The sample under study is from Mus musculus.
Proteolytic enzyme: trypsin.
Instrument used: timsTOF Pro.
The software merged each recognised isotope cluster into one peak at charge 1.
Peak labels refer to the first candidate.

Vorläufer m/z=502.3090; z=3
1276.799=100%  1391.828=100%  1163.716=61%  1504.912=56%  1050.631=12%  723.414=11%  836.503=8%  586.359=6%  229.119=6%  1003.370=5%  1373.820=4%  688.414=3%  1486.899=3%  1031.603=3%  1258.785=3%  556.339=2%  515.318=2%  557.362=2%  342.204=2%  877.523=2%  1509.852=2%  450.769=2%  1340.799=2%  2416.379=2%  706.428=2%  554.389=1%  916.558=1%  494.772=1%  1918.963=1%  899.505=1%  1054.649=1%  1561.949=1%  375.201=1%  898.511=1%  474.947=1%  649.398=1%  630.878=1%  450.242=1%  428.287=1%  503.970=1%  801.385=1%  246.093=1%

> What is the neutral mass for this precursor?
Multiplying (m/z − 1.00728) by 3 gives a neutral mass of 1503.905 Da.

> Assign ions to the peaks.
ion	m/z
y5+	515.318
y6+ +A	586.359
y7+ +H	723.414
y8+ +I	836.503
y9+ +K(+86.04)	1050.631
y10+ +L	1163.716
y11+ +I	1276.799
y12+ +D	1391.828
b2+ +LD	229.119
b3+ +I	342.204
y11-H2O+	1258.785
y12-H2O+	1373.820
b12-H2O+	1340.799
p+	1504.912
int. ILK(+86.04)I	554.389
int. DILK(+86.04)	556.339

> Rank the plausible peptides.
LDILK(+86.04)IHAGPITK
Confidence: 90%

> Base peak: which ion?
m/z 1276.799 is due to y11+, that is, the last 11 residues (ILKIHAGPITK), charge 1+.

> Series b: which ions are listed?
b2 and b3.

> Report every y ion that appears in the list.
y5, y6, y7, y8, y9, y10, y11 and y12.

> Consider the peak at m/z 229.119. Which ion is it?
The peak at m/z 229.119 is b2+: the first 2 residues (LD), charge 1+.